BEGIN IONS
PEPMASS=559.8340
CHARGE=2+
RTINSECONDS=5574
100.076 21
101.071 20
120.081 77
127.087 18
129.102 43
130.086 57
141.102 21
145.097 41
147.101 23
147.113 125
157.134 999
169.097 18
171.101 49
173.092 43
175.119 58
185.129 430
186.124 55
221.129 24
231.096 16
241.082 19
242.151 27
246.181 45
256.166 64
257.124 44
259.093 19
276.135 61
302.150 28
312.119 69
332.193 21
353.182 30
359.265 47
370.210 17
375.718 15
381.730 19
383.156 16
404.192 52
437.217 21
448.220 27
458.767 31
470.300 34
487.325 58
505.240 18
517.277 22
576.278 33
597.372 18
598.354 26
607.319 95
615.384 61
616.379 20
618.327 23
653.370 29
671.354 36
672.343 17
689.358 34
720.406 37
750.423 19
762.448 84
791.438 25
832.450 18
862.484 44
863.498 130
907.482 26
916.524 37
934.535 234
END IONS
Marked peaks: 147.113: y1 +K; 246.181: y2 +V; 359.265: y3 +L; 487.325: y4 +Q; 615.384: y5 +Q; 762.448: y6 +F; 381.730: y6++; 863.498: y7 +T; 934.535: y8 +A; 185.129: b2 +AI; 256.166: b3 +A; 129.102: y1-H2O; 130.086: y1-NH3; 470.300: y4-NH3; 598.354: y5-NH3; 916.524: y8-H2O; 458.767: y8-H2O++; 157.134: a2; 145.097: internal-AT-CO; 173.092: internal-AT; 242.151: internal-QL; 257.124: internal-QQ; 276.135: internal-FQ; 370.210: internal-QQL; 404.192: internal-FQQ; 448.220: internal-ATFQ; 505.240: internal-TFQQ; 517.277: internal-FQQL; 101.071: imm. Q; 120.081: imm. F
Interpretation: AIATFQQLVK (near certain)
Modifications: none
Elemental formula: C52H87N13O14
Cleavages seen: 8 of 9
Residues whose order the peaks leave open: A1-I2

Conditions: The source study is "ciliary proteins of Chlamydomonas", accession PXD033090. Biological source: Chlamydomonas reinhardtii. Experimental condition: strain: 21gr (CC-1690, mt+); genotype: wild type; material: cilia. Proteins were digested with trypsin. The fragmentation method was HCD, and the measurements were made on Q Exactive HF.